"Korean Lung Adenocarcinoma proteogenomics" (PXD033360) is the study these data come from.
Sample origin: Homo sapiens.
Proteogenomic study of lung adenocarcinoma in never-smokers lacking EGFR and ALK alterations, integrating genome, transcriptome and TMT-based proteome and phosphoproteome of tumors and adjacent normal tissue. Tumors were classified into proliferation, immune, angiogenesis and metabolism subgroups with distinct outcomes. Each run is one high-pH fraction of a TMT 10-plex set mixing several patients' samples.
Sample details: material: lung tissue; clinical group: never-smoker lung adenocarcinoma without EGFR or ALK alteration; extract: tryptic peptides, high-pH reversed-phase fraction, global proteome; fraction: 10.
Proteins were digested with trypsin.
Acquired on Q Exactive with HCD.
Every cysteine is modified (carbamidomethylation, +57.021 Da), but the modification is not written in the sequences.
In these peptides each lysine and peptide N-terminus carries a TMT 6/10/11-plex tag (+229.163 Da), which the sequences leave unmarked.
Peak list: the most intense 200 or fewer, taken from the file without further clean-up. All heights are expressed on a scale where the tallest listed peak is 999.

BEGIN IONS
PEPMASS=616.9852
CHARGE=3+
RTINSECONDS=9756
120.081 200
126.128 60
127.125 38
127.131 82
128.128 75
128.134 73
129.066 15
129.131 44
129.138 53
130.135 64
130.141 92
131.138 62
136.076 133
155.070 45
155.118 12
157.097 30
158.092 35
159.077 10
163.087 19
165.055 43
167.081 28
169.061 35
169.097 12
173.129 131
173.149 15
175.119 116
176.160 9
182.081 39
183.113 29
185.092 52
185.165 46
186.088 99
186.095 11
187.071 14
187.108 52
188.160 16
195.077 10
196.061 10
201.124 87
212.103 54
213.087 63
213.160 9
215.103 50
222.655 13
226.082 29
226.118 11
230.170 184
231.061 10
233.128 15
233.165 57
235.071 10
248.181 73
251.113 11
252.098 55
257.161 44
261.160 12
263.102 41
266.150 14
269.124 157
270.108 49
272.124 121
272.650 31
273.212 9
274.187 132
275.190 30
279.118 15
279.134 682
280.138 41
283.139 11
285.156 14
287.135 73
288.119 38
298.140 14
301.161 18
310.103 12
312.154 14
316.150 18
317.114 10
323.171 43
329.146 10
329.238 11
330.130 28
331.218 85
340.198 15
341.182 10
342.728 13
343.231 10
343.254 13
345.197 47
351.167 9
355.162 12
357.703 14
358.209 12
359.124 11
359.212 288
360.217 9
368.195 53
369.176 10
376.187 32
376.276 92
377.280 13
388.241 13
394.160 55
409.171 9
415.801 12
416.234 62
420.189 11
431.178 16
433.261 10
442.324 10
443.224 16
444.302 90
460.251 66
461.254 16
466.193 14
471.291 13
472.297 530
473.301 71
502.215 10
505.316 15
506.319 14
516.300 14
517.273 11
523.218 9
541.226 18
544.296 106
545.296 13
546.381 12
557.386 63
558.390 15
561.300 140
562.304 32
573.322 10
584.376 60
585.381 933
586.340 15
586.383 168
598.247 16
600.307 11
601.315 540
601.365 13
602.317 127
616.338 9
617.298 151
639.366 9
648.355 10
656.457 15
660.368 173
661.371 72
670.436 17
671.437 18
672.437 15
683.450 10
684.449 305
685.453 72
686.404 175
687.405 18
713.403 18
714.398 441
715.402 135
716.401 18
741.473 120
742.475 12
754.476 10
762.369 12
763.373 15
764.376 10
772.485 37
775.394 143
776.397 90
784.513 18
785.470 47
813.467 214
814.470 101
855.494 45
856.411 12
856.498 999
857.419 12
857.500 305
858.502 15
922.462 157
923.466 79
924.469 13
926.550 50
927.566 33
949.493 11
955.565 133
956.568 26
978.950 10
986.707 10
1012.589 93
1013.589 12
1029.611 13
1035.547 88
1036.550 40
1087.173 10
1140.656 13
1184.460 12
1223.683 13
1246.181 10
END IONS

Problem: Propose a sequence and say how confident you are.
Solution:
1. EILVGDVGQTVDDPY | 0.99

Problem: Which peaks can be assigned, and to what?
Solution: 856.498 b6, 585.381 b3, 279.134 y2, 472.297 b2, 684.449 b4, 857.500 b6 isotope, 359.212 b1, 230.170 intact tag, 586.383 b3 isotope, 269.124 int GQT-H2O, 136.076 Y immonium, 955.565 b7, 173.129 int TV-CO, 272.124 int VGD, 741.473 b5, 186.088 int GQ, 1012.589 b8, 130.141 tag reporter, 444.302 a2, 201.124 int TV, 331.218 a1, 127.131 tag reporter, 128.128 tag reporter, 287.135 int GQT, 128.134 tag reporter, 685.453 b4 isotope, 473.301 b2 isotope, 130.135 tag reporter, 557.386 a3, 213.087 int DP, 131.138 tag reporter, 126.128 tag reporter, 394.160 y3, 129.138 tag reporter, 187.108 int DV-CO, 185.092 int DP-CO, 215.103 int DV, 185.165 int LV-CO, 129.131 tag reporter, 280.138 y2 isotope, 182.081 y1, 127.125 tag reporter, 158.092 int GQ-CO, 927.566 a7, 157.097 int VG, 183.113 int TV-H2O, 330.130 int VDD, 956.568 b7 isotope, 316.150 int TVD, 431.178 int TVDD, 858.502 b6 2nd isotope, 656.457 a4, 558.390 a3 isotope, 298.140 int TVD-H2O, 285.156 int VGQ, 1223.683 b10-H2O, 1140.656 b9, 1013.589 b8 isotope, 742.475 b5 isotope, 186.095 int DP-CO isotope, 231.061 int DD, 329.146 int GDVG, 360.217 b1 isotope, 213.160 int LV

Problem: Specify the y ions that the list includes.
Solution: y1, y2 and y3.

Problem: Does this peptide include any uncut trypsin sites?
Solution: There are none.

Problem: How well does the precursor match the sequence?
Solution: Calculated m/z 616.9858 implies an error of -1.0 ppm.